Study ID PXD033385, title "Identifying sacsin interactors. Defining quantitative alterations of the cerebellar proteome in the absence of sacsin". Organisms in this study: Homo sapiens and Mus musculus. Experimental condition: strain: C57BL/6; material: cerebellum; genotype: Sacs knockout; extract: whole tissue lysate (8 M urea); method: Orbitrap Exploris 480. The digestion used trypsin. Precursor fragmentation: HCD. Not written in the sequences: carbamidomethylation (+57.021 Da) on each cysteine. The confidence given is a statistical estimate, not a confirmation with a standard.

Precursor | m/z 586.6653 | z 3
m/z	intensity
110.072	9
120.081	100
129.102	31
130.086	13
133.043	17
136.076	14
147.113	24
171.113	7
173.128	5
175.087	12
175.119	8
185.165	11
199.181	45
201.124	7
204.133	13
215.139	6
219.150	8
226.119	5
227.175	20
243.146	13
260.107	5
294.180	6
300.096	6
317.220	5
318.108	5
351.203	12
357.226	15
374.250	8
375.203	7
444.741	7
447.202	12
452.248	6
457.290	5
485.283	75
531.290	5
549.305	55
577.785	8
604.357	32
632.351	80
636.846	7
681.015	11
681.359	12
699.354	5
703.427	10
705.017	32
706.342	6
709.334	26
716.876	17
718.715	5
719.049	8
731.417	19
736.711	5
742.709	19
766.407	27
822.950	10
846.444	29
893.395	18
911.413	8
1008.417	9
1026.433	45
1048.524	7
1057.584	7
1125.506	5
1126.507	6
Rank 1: IIVCSKEEIQQLLGK
Estimated confidence: 99%
Modifications: only the fixed ones
Molecular formula: C77H136N20O24S
Calculated mass: 1756.9757 Da
Explained intensity: 22%
Bond coverage: 7 of 14
Observed mass: 1756.974 Da
Residues the ladder does not order: C4-K6, E7-L12
Fragment assignments:
147.113,y(1) +K
204.133,y(2) +G
317.220,y(3) +L
1057.584,y(9)
716.876,y(12)++ +CSK
766.407,y(13)++ +V
822.950,y(14)++ +I
227.175,b(2) +II
351.203,b(6)++
129.102,y(1)-H2O
130.086,y(1)-NH3
199.181,a(2)
133.043,imm C(cam)